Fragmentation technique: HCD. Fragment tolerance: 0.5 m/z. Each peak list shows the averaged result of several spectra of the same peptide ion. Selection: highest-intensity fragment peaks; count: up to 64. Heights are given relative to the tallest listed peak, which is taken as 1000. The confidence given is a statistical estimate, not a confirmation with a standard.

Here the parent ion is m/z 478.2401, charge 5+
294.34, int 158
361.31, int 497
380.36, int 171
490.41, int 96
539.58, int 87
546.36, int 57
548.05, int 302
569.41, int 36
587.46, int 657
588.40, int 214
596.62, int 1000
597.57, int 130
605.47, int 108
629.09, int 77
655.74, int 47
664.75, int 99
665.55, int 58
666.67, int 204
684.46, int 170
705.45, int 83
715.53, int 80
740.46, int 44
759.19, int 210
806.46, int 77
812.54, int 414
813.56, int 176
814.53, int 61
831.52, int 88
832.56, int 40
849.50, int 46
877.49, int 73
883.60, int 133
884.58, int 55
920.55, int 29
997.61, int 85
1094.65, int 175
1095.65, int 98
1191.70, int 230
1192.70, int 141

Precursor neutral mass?
2386.164 Da, calculated as (m/z − 1.00728) × 5.

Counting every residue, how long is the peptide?
21 residues long.

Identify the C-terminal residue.
Arginine [R].

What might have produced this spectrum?
FTAATLEHGMHPPNAPKPEWR - 99%

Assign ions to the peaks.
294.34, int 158 [y4++]
361.31, int 497 [y2]
380.36, int 171 [?]
490.41, int 96 [y3]
539.58, int 87 [?]
546.36, int 57 [?]
548.05, int 302 [y9++]
569.41, int 36 [y4-H2O]
587.46, int 657 [y4]
588.40, int 214 [y4 isotope]
596.62, int 1000 [y10++]
597.57, int 130 [?]
605.47, int 108 [b6]
629.09, int 77 [?]
655.74, int 47 [?]
664.75, int 99 [y11++]
665.55, int 58 [?]
666.67, int 204 [y17+++]
684.46, int 170 [?]
705.45, int 83 [?]
715.53, int 80 [y5]
740.46, int 44 [?]
759.19, int 210 [y13++]
806.46, int 77 [?]
812.54, int 414 [y6]
813.56, int 176 [y6 isotope]
814.53, int 61 [?]
831.52, int 88 [?]
832.56, int 40 [?]
849.50, int 46 [?]
877.49, int 73 [?]
883.60, int 133 [y7]
884.58, int 55 [y7 isotope]
920.55, int 29 [?]
997.61, int 85 [y8]
1094.65, int 175 [y9]
1095.65, int 98 [y9 isotope]
1191.70, int 230 [y10]
1192.70, int 141 [y10 isotope]

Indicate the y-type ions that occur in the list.
y2, y3, y4, y5, y6, y7, y8, y9, y10, y11, y13 and y17.